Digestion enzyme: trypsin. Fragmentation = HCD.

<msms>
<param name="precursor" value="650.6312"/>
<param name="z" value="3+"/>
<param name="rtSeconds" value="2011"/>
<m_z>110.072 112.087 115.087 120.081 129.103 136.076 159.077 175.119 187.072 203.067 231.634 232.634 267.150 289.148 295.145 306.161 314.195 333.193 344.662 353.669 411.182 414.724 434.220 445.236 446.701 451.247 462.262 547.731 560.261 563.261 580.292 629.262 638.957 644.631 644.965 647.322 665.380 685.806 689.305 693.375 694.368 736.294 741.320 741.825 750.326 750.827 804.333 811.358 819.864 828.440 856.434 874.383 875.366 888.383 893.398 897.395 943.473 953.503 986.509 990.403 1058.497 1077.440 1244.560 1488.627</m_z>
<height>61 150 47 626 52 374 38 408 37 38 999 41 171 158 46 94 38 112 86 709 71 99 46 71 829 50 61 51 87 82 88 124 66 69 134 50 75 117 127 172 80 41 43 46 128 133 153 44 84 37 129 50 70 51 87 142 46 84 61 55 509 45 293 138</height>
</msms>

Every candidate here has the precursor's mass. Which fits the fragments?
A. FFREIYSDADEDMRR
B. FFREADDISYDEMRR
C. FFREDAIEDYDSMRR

Result: A, FFREIYSDADEDMRR.

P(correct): 99%
Peak labels:
112.087	imm. R-NH3
120.081	imm. F
136.076	imm. Y
159.077	internal DA-CO
175.119	y1
187.072	internal DA
203.067	internal SD
231.634	y3^2
267.150	a2
289.148	y4^2
295.145	b2
314.195	y2-NH3
344.662	y5-H2O^2
353.669	y5^2
411.182	y6^2
434.220	b3-NH3
445.236	y3-NH3
446.701	y7^2
451.247	b3
462.262	y3
547.731	y9^2
560.261	y4-NH3
563.261	b4-NH3
580.292	b4
629.262	y10^2
644.631	precursor-H2O^3
644.965	precursor-H2O^3 M+1
665.380	a5
685.806	y11^2
689.305	y5-NH3
693.375	b5
741.320	y12-H2O^2
741.825	y12-H2O^2 M+1
750.326	y12^2
750.827	y12^2 M+1
804.333	y6-NH3
819.864	y13-NH3^2
828.440	a6
856.434	b6
874.383	y7-H2O
875.366	y7-NH3
888.383	b14^2
893.398	y14-NH3^2
943.473	b7
990.403	y8-NH3
1058.497	b8
1244.560	b10
1488.627	b12